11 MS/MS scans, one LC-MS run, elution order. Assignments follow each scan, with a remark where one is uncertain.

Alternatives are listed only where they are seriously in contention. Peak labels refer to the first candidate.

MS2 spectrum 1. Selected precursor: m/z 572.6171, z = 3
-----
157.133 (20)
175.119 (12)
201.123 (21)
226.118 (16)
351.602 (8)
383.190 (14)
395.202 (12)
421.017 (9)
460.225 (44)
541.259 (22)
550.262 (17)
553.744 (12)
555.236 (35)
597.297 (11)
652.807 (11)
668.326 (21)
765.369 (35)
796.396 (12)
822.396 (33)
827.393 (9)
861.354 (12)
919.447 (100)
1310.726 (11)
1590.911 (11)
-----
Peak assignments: {"175.119": "y1+ +R", "395.202": "y3+ +YG", "555.236": "y4+ +C(+57.02)", "765.369": "y6+ +PI", "383.190": "y6++", "822.396": "y7+ +G", "919.447": "y8+ +P", "460.225": "y8++", "597.297": "b7+", "668.326": "b8+ +A", "796.396": "b9+ +Q", "226.118": "PQ internal"}
Rank 1: VGPQSAGAQPGPIC(+57.02)YGR at M+1
Confidence: 99%
Runners-up: none in contention
Bonds covered: 8 of 16
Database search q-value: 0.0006
From protein: N-methylhydantoinase A (hyuA, O66925)
Location: 331-347

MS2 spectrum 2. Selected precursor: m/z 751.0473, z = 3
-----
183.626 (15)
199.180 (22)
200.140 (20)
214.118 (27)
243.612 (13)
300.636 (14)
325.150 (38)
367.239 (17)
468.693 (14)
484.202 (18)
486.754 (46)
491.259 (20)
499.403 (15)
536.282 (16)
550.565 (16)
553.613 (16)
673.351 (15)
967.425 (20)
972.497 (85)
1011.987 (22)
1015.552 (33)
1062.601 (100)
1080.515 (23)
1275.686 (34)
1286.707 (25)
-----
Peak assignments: {"972.497": "y8+", "486.754": "y8++", "536.282": "y9++ +V", "967.425": "b8+", "1080.515": "b9+ +L", "1015.552": "y17-H2O++"}
Rank 1: SDKEAYC(+57.02)LLVVPDEIKNEK at M+1
Confidence: 60%
Runners-up: none in contention

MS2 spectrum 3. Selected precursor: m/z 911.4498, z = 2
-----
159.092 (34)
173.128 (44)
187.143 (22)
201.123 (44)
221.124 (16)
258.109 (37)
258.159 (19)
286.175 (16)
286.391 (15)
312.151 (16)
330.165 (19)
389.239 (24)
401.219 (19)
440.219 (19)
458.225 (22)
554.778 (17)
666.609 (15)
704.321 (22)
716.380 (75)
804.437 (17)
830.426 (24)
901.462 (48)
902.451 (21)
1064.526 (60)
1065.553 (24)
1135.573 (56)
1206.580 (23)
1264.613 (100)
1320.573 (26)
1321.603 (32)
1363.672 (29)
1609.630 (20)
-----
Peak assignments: {"389.239": "y3+ +LEK", "716.380": "y6+ +PTE", "830.426": "y7+ +N", "901.462": "y8+ +A", "1064.526": "y9+ +Y", "1264.613": "y11+ +EA", "1363.672": "y12+ +V", "201.123": "b2+ +SL", "330.165": "b3+ +E", "458.225": "b4+ +Q", "312.151": "b3-H2O+", "173.128": "a2+", "258.109": "EQ internal"}
Rank 1: SLEQVEAYANPTELEK at M+1
Confidence: 99%
Runners-up: none in contention
Bonds covered: 9 of 15
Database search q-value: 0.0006
From protein: Carbamoyltransferase (hypF, O66902)
Location: 257-272

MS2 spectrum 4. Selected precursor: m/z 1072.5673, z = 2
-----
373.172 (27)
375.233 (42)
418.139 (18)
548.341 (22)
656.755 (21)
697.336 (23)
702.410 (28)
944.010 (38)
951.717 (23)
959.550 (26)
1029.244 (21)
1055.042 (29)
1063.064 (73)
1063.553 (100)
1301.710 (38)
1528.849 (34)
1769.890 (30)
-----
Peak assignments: {"375.233": "y3+ +SIR", "702.410": "y6+ +VLD", "959.550": "y8+ +KE", "1301.710": "y11+ +NLD", "1528.849": "y13+ +NL", "373.172": "b3+ +EKD", "1063.064": "precursor-H2O++", "1063.553": "precursor-NH3++"}
Rank 1: EKDLENLNLDKEVLDSIR at M+1
Confidence: 90%
Runners-up: none in contention
Bonds covered: 6 of 17
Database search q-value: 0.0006
From protein: Uncharacterized protein (aq_199, O66578)
Location: 50-67

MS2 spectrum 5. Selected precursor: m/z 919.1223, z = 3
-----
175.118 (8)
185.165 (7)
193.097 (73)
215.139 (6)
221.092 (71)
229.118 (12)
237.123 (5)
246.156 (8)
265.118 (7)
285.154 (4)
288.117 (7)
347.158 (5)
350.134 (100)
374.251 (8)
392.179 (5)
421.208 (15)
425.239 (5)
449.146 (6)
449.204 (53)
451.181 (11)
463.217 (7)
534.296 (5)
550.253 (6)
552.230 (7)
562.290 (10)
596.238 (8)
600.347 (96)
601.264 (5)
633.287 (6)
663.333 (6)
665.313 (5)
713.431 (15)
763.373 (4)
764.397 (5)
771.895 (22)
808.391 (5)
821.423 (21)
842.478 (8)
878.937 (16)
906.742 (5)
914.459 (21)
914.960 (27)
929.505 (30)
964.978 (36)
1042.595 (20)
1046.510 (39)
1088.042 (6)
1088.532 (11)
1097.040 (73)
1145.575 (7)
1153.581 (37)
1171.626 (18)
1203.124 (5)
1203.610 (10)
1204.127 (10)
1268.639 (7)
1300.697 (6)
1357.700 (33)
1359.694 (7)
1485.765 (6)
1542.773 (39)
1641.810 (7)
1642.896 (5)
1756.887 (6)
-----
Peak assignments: {"175.118": "y1+ +R", "246.156": "y2+ +A", "374.251": "y3+ +K", "600.347": "y5+ +PE", "713.431": "y6+ +I", "842.478": "y7+ +E", "929.505": "y8+ +S", "1042.595": "y9+ +L", "1171.626": "y10+ +E", "1300.697": "y11+ +E", "1357.700": "y12+ +G", "1485.765": "y13+ +Q", "1542.773": "y14+ +G", "771.895": "y14++", "821.423": "y15++ +V", "1756.887": "y16+ +D", "878.937": "y16++", "914.459": "y17++ +A", "964.978": "y18++ +T", "1046.510": "y19++ +Y", "1097.040": "y20++ +T", "1153.581": "y21++ +I", "1203.124": "y22++ +V", "221.092": "b2+ +GY", "350.134": "b3+ +E", "449.204": "b4+ +V", "562.290": "b5+ +I", "663.333": "b6+ +T", "763.373": "y14-NH3++", "1088.042": "y20-H2O++", "1088.532": "y20-NH3++", "808.391": "b7-H2O+", "193.097": "a2+", "421.208": "a4+", "534.296": "a5+", "215.139": "IT internal", "229.118": "EV internal", "237.123": "TY-CO internal", "265.118": "TY internal", "285.154": "VGQ internal", "288.117": "TAD internal", "392.179": "YEV internal", "451.181": "YTAD internal", "914.960": "y17++ M+1"}
Rank 1: GYEVITYTADVGQGEELSEIPEKAR at M+1
Confidence: 99%
Runners-up: none in contention
Bonds covered: 22 of 24
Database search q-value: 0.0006
From protein: Argininosuccinate synthase (argG, O67213)
Location: 27-51

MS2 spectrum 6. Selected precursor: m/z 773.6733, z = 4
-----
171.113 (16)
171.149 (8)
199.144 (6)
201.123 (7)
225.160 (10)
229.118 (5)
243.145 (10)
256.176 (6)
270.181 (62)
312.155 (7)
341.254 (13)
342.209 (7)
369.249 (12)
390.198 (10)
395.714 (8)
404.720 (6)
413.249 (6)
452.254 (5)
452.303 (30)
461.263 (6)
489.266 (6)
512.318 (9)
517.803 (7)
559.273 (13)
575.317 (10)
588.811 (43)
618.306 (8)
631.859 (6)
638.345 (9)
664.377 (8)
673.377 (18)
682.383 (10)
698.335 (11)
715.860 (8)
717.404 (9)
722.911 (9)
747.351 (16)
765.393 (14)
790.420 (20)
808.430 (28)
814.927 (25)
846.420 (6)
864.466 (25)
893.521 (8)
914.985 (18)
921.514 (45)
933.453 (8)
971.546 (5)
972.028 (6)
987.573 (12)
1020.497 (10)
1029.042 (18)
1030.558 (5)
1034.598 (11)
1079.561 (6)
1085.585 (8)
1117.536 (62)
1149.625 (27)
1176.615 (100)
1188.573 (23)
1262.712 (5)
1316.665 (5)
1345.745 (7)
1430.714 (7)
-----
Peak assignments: {"390.198": "y3+ +NEK", "489.266": "y4+ +V", "618.306": "y5+ +E", "747.351": "y6+ +E", "846.420": "y7+ +V", "933.453": "y8+ +S", "1117.536": "y10+ +PS", "559.273": "y10++", "1188.573": "y11+ +A", "1316.665": "y12+ +K", "1430.714": "y13+ +N", "715.860": "y13++", "765.393": "y14++ +V", "814.927": "y15++ +V", "864.466": "y16++ +V", "914.985": "y17++ +T", "1029.042": "y19++ +DL", "1085.585": "y20++ +I", "256.176": "b2+ +RV", "664.377": "b6+", "808.430": "b8+ +GS", "404.720": "b8++", "921.514": "b9+ +L", "461.263": "b9++", "1034.598": "b10+ +I", "517.803": "b10++", "1149.625": "b11+ +D", "575.317": "b11++", "1262.712": "b12+ +L", "631.859": "b12++", "682.383": "b13++ +T", "987.573": "b19++", "790.420": "b8-H2O+", "395.714": "b8-H2O++", "452.254": "b9-H2O++", "1345.745": "b13-H2O+", "673.377": "b13-H2O++", "722.911": "b14-H2O++", "893.521": "a9+", "171.149": "VV-CO internal", "199.144": "VV internal", "201.123": "SL internal", "229.118": "ID internal", "243.145": "NK internal", "312.155": "VPD internal", "413.249": "VNKA internal"}
Rank 1: RVPVPDGSLIDLTVVVNKAPSSVEEVNEK at M+1
Confidence: 99%
Runners-up: none in contention
Bonds covered: 20 of 28
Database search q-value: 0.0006
From protein: Glyceraldehyde-3-phosphate dehydrogenase (gap, O67161)
Location: 233-261

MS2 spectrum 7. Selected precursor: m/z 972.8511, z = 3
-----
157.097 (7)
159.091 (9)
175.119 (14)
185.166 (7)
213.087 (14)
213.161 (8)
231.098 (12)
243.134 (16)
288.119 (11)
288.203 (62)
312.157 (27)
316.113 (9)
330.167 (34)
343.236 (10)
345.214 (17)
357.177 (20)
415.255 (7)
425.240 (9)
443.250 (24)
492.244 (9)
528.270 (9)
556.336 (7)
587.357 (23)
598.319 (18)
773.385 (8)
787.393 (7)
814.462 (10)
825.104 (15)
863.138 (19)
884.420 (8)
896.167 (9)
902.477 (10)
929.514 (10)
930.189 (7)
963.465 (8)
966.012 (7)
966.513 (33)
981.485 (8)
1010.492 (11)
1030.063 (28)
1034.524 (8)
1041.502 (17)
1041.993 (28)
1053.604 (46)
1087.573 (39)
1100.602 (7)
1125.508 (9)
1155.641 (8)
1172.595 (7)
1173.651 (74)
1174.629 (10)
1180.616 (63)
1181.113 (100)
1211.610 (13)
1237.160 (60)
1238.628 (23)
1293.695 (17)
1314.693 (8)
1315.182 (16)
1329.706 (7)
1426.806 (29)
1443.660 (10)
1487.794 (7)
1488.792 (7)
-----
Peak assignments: {"175.119": "y1+ +R", "288.203": "y2+ +L", "1487.794": "y12+", "966.012": "y16++", "1030.063": "y17++ +K", "1087.573": "y18++ +D", "1180.616": "y19++ +W", "1237.160": "y20++ +L", "1293.695": "y21++ +I", "231.098": "b2+ +ET", "330.167": "b3+ +V", "443.250": "b4+ +I", "556.336": "b5+ +L", "1314.693": "b22++", "213.087": "b2-H2O+", "312.157": "b3-H2O+", "425.240": "b4-H2O+", "415.255": "a4+", "966.513": "precursor-H2O+++", "288.119": "ETG internal", "357.177": "QDL internal", "159.091": "Imm-W", "1181.113": "y19++ M+1", "1488.792": "y12+ M+1"}
Rank 1: ETVILWDKETGRPVYNAILWQDLR at M+1
Confidence: 90%
Runners-up: none in contention
Bonds covered: 10 of 23
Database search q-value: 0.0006
From protein: Glycerol kinase (glpK, O66746)
Location: 80-103

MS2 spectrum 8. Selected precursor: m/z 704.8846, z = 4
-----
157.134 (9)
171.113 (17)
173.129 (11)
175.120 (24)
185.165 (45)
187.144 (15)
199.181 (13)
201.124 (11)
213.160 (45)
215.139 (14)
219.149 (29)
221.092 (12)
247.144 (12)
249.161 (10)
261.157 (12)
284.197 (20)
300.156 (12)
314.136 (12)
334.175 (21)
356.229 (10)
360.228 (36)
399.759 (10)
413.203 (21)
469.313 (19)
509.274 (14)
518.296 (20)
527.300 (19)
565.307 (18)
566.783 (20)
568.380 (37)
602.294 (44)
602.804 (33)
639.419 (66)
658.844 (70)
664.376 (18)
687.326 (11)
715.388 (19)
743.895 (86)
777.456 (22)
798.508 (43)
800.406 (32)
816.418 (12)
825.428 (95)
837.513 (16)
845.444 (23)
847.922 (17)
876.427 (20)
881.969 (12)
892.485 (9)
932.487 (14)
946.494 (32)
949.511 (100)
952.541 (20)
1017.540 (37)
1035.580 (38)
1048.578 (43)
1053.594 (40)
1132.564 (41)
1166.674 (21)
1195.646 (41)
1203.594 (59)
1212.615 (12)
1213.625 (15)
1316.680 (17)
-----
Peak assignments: {"175.120": "y1+ +R", "845.444": "y7+", "946.494": "y8+ +T", "1017.540": "y9+ +A", "509.274": "y9++", "1132.564": "y10+ +D", "566.783": "y10++", "1203.594": "y11+ +A", "1316.680": "y12+ +L", "658.844": "y12++", "715.388": "y13++ +I", "743.895": "y14++ +G", "825.428": "y15++ +Y", "881.969": "y16++ +L", "932.487": "y17++ +T", "356.229": "b4+", "469.313": "b5+ +I", "568.380": "b6+ +V", "639.419": "b7+ +A", "837.513": "b9+ +PT", "952.541": "b10+ +D", "1053.594": "b11+ +T", "527.300": "b11++", "1166.674": "b12+ +L", "816.418": "y15-H2O++", "360.228": "b8-NH3++", "1035.580": "b11-H2O+", "518.296": "b11-H2O++", "171.113": "GI internal", "185.165": "IV-CO internal", "187.144": "TL-CO internal", "213.160": "IV internal", "215.139": "TL internal", "221.092": "YG internal", "284.197": "GII internal", "300.156": "LAD internal", "314.136": "PTD internal", "334.175": "LYG internal"}
Rank 1: KGGIIVAPTDTLYGILADATNEEAVKR at M+1
Confidence: 99%
Runners-up: none in contention
Bonds covered: 17 of 26
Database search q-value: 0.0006
From protein: L-threonylcarbamoyladenylate synthase (aq_651, O66889)
Location: 19-45

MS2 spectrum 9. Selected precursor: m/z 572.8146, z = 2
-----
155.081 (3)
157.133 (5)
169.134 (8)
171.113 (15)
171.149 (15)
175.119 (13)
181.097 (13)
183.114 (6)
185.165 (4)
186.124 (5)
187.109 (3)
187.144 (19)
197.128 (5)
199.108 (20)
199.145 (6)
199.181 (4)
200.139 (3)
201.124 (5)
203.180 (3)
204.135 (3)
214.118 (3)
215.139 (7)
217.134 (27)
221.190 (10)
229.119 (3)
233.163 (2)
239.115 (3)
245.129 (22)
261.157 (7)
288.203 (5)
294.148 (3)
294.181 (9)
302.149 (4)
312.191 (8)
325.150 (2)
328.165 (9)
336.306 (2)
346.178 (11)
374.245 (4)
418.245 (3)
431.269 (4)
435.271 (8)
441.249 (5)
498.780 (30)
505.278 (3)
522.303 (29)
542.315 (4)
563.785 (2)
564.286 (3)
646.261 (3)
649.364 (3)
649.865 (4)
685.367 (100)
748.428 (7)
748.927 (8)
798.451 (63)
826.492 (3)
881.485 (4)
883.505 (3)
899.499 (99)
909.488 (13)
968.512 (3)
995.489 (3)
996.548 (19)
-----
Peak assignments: {"175.119": "y1+ +R", "288.203": "y2+ +L", "435.271": "y3+ +F", "522.303": "y4+ +S", "685.367": "y5+ +Y", "798.451": "y6+ +I", "899.499": "y7+ +T", "996.548": "y8+ +P", "498.780": "y8++", "245.129": "b2+ +FP", "346.178": "b3+ +T", "418.245": "y3-NH3+", "505.278": "y4-NH3+", "881.485": "y7-H2O+", "328.165": "b3-H2O+", "441.249": "b4-H2O+", "217.134": "a2+", "171.113": "PT-CO internal", "181.097": "PT-H2O internal", "187.144": "TI-CO internal", "197.128": "TI-H2O internal", "199.108": "PT internal", "215.139": "TI internal", "294.181": "PTI-H2O internal", "312.191": "PTI internal"}
Rank 1: FPTIYSFLR at M+1
Confidence: 99%
Runners-up: none in contention
Bonds covered: 8 of 8
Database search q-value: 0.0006
From protein: L-aspartate oxidase (nadB, O66973)
Location: 306-314

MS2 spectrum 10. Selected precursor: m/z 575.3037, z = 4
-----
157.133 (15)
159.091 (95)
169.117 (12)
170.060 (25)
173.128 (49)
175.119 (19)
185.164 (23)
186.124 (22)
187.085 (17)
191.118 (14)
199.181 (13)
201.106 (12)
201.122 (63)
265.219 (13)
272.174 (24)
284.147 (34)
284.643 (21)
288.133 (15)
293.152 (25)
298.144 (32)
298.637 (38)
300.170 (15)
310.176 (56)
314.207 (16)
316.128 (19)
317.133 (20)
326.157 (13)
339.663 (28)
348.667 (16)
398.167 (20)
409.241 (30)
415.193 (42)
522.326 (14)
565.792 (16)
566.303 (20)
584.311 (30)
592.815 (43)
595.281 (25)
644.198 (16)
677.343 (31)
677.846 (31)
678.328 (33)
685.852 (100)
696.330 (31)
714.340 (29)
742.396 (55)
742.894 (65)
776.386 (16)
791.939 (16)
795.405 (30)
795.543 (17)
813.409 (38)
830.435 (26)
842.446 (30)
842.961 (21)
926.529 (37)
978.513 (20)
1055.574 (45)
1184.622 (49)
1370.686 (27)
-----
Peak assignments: {"310.176": "y2+ +YK", "409.241": "y3+ +V", "522.326": "y4+ +L", "926.529": "y7+ +FEK", "1055.574": "y8+ +E", "1184.622": "y9+ +E", "592.815": "y9++", "685.852": "y10++ +W", "742.396": "y11++ +L", "791.939": "y12++ +V", "842.446": "y13++ +T", "186.124": "b2+ +GK", "415.193": "b4+ +DN", "714.340": "b7+ +PTT", "813.409": "b8+ +V", "293.152": "y2-NH3+", "677.343": "y10-NH3++", "398.167": "b4-NH3+", "595.281": "b6-H2O+", "298.144": "b6-H2O++", "298.637": "b6-NH3++", "696.330": "b7-H2O+", "348.667": "b7-H2O++", "795.405": "b8-H2O+", "173.128": "TV-CO internal", "201.122": "TV internal", "272.174": "LW-CO internal", "288.133": "WE-CO internal", "300.170": "LW internal", "314.207": "TVL internal", "316.128": "WE internal", "159.091": "Imm-W", "677.846": "y10-NH3++ M+1", "742.894": "y11++ M+1"}
Rank 1: GKDNPTTVLWEEFEKLVYK at M+2
Confidence: 99%
Runners-up: none in contention
Bonds covered: 12 of 18
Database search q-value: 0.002
From protein: Processing protease (mpp, O67308)
Location: 149-167

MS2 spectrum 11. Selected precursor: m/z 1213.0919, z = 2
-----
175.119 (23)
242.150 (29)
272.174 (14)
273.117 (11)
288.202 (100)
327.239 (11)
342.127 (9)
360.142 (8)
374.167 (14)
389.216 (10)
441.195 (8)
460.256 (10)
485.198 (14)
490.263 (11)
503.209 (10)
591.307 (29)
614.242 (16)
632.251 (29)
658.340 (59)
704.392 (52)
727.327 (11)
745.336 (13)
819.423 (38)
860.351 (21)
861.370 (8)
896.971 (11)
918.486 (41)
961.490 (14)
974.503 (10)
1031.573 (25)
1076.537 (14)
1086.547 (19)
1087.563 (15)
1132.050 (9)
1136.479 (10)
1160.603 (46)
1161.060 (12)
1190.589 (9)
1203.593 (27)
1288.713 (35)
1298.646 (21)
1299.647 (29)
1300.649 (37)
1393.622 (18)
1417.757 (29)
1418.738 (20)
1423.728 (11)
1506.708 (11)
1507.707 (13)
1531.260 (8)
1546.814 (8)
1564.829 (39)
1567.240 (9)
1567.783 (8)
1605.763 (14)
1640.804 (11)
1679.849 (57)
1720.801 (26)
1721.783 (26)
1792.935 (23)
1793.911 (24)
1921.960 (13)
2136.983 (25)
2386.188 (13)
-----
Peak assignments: {"175.119": "y1+ +R", "288.202": "y2+ +L", "490.263": "y4+ +SD", "591.307": "y5+ +T", "704.392": "y6+ +I", "819.423": "y7+ +D", "918.486": "y8+ +V", "1031.573": "y9+ +I", "1160.603": "y10+ +E", "1288.713": "y11+ +K", "1417.757": "y12+ +E", "1564.829": "y13+ +F", "1679.849": "y14+ +D", "1792.935": "y15+ +I", "896.971": "y15++", "1921.960": "y16+ +E", "961.490": "y16++", "1076.537": "y18++ +TE", "273.117": "b3+ +SGQ", "374.167": "b4+ +T", "503.209": "b5+ +E", "632.251": "b6+ +E", "745.336": "b7+ +I", "860.351": "b8+ +D", "1136.479": "b10+ +FE", "1393.622": "b12+ +KE", "1506.708": "b13+ +I", "1605.763": "b14+ +V", "1720.801": "b15+ +D", "2136.983": "b19+", "1546.814": "y13-H2O+", "1132.050": "y19-NH3++", "485.198": "b5-H2O+", "614.242": "b6-H2O+", "727.327": "b7-H2O+", "1203.593": "precursor-H2O++", "342.127": "TEE-H2O internal", "360.142": "TEE internal", "1507.707": "b13+ M+1"}
Rank 1: SGQTEEIDFEKEIVDITSDLR at M+1
Confidence: 99%
Runners-up: none in contention
Bonds covered: 17 of 20
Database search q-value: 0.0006
From protein: Uncharacterized protein aq_545 (aq_545, O66822)
Location: 70-90

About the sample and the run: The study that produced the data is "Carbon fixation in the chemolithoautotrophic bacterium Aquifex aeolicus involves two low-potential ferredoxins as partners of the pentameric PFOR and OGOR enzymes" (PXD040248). Species of origin: Aquifex aeolicus. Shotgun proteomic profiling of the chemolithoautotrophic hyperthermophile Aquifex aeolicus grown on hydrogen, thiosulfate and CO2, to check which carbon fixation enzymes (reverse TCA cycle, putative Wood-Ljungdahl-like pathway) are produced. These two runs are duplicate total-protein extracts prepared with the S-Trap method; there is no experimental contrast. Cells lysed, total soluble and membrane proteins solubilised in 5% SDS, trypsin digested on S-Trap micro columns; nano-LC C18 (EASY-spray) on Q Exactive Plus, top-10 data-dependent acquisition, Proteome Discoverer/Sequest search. Experimental condition: strain: VF5; material: cells; medium: SME mineral medium with H2/CO2 and thiosulfate; time: late exponential phase; extract: soluble fraction. The proteins underwent trypsin digestion. Precursors were fragmented using HCD.